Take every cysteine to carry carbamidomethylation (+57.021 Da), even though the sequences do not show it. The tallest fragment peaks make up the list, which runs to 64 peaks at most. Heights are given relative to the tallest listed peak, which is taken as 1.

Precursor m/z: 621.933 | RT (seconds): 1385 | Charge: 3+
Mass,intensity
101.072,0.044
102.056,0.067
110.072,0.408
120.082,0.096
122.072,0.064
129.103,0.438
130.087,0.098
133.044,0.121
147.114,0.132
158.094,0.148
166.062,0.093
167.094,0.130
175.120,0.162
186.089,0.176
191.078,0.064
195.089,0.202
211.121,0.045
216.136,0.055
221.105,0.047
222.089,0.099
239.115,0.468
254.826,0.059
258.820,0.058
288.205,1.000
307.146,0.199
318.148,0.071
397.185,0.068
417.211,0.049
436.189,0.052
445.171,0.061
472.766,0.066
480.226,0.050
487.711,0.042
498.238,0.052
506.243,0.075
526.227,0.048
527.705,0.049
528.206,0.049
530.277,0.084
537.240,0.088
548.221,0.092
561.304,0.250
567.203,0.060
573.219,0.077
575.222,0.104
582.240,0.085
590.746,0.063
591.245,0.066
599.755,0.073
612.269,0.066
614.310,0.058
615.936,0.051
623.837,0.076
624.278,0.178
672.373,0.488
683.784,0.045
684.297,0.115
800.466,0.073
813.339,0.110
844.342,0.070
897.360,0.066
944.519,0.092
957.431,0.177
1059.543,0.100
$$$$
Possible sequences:
- THTSAHEQQCFTECK (0.99)
Modifications: only the fixed ones
Share of listed intensity explained: 39%
Protein's organism: Candida albicans
Fragment annotation: imm Q 101.072, imm E 102.056, imm H 110.072, imm F 120.082, y(1)-H2O 129.103, y(1)-NH3 130.087, imm C(cam) 133.044, y(1) 147.114, a(2) 211.121, b(2)-H2O 221.105, b(2) 239.115, y(2) 307.146, b(6) 2+ 318.148, int(HTSA) 397.185, y(3) 436.189, b(5)-H2O 480.226, b(5) 498.238, y(4) 537.240, b(10)-NH3 2+ 582.240, b(10) 2+ 590.746, b(10) 2+ isotope 591.245, prec-H2O 3+ 615.936, y(10) 2+ 683.784, y(5) 684.297, y(13) 2+ 813.339, y(6) 844.342

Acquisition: The sample derives from Candida albicans. The sample: material: isolated mitochondria; extract: FASP trypsin digest. Proteins were digested with trypsin. Fragmentation was carried out by HCD, with LTQ Orbitrap Elite as the instrument.